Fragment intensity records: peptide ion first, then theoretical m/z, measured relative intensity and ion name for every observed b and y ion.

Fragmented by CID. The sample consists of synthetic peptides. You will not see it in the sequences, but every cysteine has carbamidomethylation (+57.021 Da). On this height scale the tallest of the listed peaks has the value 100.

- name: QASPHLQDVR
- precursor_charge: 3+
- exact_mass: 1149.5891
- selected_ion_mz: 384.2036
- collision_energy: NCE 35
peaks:
(274.187, 100) [y2+] (432.738, 85) [y7++] (439.212, 42) [b8++]
(476.254, 37) [y8++] (317.669, 30) [b6++] (315.682, 8) [y5++]
(389.214, 5) [y3+] (511.773, 4) [y9++] (517.273, 4) [y4+]
(630.357, 3) [y5+] (175.119, 2) [y1+] (200.103, 2) [b2+]
(521.247, 2) [b5+] (634.331, 1) [b6+] (259.140, 1) [y4++]
(488.746, 1) [b9++] (381.698, 1) [b7++] (261.127, 1) [b5++]
(287.135, 1) [b3+] (384.188, 1) [b4+] (384.212, 1) [y6++]
$$$$

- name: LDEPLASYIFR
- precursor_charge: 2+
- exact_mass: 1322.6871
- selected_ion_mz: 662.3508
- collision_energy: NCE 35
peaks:
(966.541, 100) [y8+] (685.367, 54) [y5+] (483.774, 44) [y8++]
(756.404, 41) [y6+] (548.295, 26) [y9++] (598.335, 25) [y4+]
(358.161, 23) [b3+] (639.335, 21) [b6+] (322.187, 17) [y2+]
(435.248, 16) [y7++] (435.271, 16) [y3+] (229.118, 16) [b2+]
(869.488, 12) [y7+] (568.298, 10) [b5+] (1095.583, 8) [y9+]
(726.367, 8) [b7+] (1002.514, 7) [b9+] (889.430, 4) [b8+]
(455.214, 3) [b4+] (1149.583, 3) [b10+] (1210.610, 2) [y10+]
(605.809, 1) [y10++] (343.187, 1) [y5++]
$$$$

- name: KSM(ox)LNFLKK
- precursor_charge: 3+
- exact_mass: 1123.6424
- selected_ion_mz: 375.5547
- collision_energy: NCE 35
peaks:
(498.781, 100) [y8++] (535.360, 39) [y4+] (388.292, 34) [y3+]
(369.186, 33) [b6++] (489.776, 24) [b8++] (268.184, 20) [y4++]
(363.170, 19) [b3+] (147.113, 18) [y1+] (476.254, 13) [b4+]
(275.208, 13) [y2+] (325.205, 11) [y5++] (590.297, 7) [b5+]
(455.265, 7) [y7++] (216.134, 7) [b2+] (649.403, 5) [y5+]
(194.650, 4) [y3++] (737.365, 3) [b6+] (850.449, 3) [b7+]
(762.487, 2) [y6+] (425.728, 2) [b7++] (238.631, 1) [b4++]
(182.088, 1) [b3++] (138.108, 1) [y2++]
$$$$

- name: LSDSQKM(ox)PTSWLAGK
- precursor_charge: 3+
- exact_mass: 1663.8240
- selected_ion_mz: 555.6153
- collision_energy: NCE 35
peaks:
(732.861, 100) [y13++] (776.377, 47) [y14++] (859.467, 23) [y8+]
(661.367, 21) [y6+] (201.123, 21) [b2+] (675.348, 20) [y12++]
(659.336, 17) [b6+] (430.237, 16) [y8++] (502.740, 15) [b9++]
(567.802, 14) [y10++] (403.689, 13) [b7++] (806.371, 9) [b7+]
(762.414, 8) [y7+] (503.755, 7) [y9++] (574.335, 7) [y5+]
(531.241, 6) [b5+] (631.832, 5) [y11++] (316.150, 3) [b3+]
(403.182, 3) [b4+] (388.255, 3) [y4+] (695.837, 2) [b12++]
(275.171, 2) [y3+] (639.295, 2) [b11++] (331.187, 2) [y6++]
(452.216, 1) [b8++] (759.867, 1) [b14++] (1004.472, 1) [b9+]
(330.172, 1) [b6++] (204.134, 1) [y2+] (1262.656, 1) [y11+]
(1006.503, 1) [y9+]
$$$$

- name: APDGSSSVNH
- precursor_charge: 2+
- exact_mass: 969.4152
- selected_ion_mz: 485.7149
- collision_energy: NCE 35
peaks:
(450.196, 100) [y9++] (456.220, 53) [y4+] (687.306, 43) [y7+]
(428.178, 33) [b5+] (401.670, 27) [y8++] (156.077, 21) [y1+]
(284.124, 20) [b3+] (270.120, 11) [y2+] (802.333, 9) [y8+]
(315.646, 7) [y6++] (815.353, 7) [b9+] (630.284, 6) [y6+]
(515.210, 4) [b6+] (701.310, 4) [b8+]
$$$$

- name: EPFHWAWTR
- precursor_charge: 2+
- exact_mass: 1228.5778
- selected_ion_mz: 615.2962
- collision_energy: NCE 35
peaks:
(550.775, 100) [y8++] (719.362, 92) [y5+] (533.283, 77) [y4+]
(502.248, 75) [y7++] (428.714, 51) [y6++] (462.246, 36) [y3+]
(856.421, 30) [y6+] (276.167, 19) [y2+] (511.230, 12) [b4+]
(1003.490, 12) [y7+] (768.346, 12) [b6+] (528.240, 8) [b8++]
(697.309, 7) [b5+] (227.103, 6) [b2+] (954.426, 6) [b7+]
(1055.473, 6) [b8+] (256.119, 6) [b4++] (374.171, 5) [b3+]
(175.119, 5) [y1+] (349.158, 2) [b5++] (1100.542, 1) [y8+]
(267.145, 1) [y4++]
$$$$

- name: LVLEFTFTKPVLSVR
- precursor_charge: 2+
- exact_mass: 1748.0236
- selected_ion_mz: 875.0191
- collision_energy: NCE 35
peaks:
(670.425, 100) [y6+] (1147.683, 61) [y10+] (899.567, 56) [y8+]
(1046.636, 54) [y9+] (818.477, 48) [y14++] (798.520, 45) [y7+]
(768.943, 38) [y13++] (647.880, 34) [y11++] (712.401, 28) [y12++]
(703.403, 24) [b6+] (1294.752, 21) [y11+] (850.471, 11) [b7+]
(574.345, 11) [y10++] (1079.614, 11) [b9+] (361.219, 10) [y3+]
(455.286, 9) [b4+] (602.355, 9) [b5+] (1423.794, 8) [y12+]
(573.372, 8) [y5+] (474.303, 8) [y4+] (523.821, 6) [y9++]
(951.519, 6) [b8+] (540.310, 6) [b9++] (1275.735, 6) [b11+]
(738.429, 5) [b13++] (1536.878, 5) [y13+] (1574.919, 4) [b14+]
(1176.666, 4) [b10+] (1388.819, 3) [b12+] (1475.851, 3) [b13+]
(326.244, 3) [b3+] (638.371, 2) [b11++] (450.287, 2) [y8++]
(274.187, 1) [y2+] (1635.947, 1) [y14+]
$$$$